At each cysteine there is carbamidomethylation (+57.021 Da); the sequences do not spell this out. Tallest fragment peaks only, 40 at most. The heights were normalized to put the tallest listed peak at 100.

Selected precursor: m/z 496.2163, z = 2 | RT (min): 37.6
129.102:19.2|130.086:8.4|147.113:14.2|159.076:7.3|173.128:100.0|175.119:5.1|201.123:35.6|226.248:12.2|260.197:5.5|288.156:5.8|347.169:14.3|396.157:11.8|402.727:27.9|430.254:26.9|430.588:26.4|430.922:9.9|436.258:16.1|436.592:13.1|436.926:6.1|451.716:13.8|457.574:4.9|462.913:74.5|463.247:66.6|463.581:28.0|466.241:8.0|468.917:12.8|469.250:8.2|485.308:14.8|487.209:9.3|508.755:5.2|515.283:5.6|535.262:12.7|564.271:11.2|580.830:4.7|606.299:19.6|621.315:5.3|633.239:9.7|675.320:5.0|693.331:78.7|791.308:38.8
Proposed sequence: SLSAS[+79.9663]GSFR
Confidence: 98%
PTMs: phosphorylation on S5 | Chemical formula: C38H63N12O17P | Precursor error: +0.9 ppm | Bonds covered: 5 of 8
Interpreted peaks: 159.076 internal SA | 173.128 a2 | 175.119 y1 | 201.123 b2 | 288.156 b3 | 347.169 y7-H3PO4(2+) | 396.157 y7(2+) | 466.241 y4 | 487.209 prec-H2O(2+) | 535.262 y5-H3PO4 | 606.299 y6-H3PO4 | 633.239 y5 | 693.331 y7-H3PO4 | 791.308 y7

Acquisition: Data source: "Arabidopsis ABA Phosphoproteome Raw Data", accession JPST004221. The sample was taken from Arabidopsis thaliana. Experimental condition: strain: Col-0; genotype: wild type; material: shoot; treatment: abscisic acid (ABA); dose: 50 µM; time: 90 min; extract: phosphopeptide enrichment (HAMMOC). Digestion enzyme: trypsin. Mass spectrometer: Q Exactive. Fragmentation method: HCD.